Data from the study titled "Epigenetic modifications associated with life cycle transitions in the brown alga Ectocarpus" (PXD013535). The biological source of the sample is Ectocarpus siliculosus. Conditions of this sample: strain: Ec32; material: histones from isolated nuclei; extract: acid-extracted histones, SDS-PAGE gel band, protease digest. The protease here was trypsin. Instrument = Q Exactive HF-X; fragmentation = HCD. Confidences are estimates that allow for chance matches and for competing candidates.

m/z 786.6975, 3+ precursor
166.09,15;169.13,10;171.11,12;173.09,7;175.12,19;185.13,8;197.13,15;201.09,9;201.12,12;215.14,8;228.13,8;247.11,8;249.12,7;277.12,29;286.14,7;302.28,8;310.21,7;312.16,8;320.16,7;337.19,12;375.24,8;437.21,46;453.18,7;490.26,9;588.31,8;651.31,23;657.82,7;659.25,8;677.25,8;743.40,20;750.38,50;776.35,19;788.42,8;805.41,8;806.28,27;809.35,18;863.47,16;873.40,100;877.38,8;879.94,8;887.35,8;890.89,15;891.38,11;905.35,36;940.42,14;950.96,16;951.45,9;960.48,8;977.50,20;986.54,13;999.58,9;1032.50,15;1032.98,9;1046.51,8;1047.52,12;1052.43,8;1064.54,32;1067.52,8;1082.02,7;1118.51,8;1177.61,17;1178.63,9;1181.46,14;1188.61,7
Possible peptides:
#1 VM(+15.99)EDGEEVFELSNIVNEAW(+3.99)K - 0.90
Modifications: oxidation on M2 and oxidation to kynurenine on W19; Cleavages seen: 12 of 19; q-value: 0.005; From protein: Imm downregulated 15 (Esi_0008_0225, D7G761); Protein positions: 327-346; Species: Ectocarpus siliculosus; Order not shown by the fragments: V1-M2, E3-E6, N16-A18, W19-K20
Annotated peaks:
247.11	b2+
312.16	b3-CH4SO+
320.16	y2-NH3+
337.19	y2+
651.31	y5+
677.25	b6+
750.38	y6+
806.28	b7+
863.47	y7+
887.35	b8-H2O+
905.35	b8+
960.48	y8-NH3+
977.50	y8+
1046.51	y9-H2O+
1047.52	y9-NH3+
1052.43	b9+
1064.54	y9+
1177.61	y10+
1181.46	b10+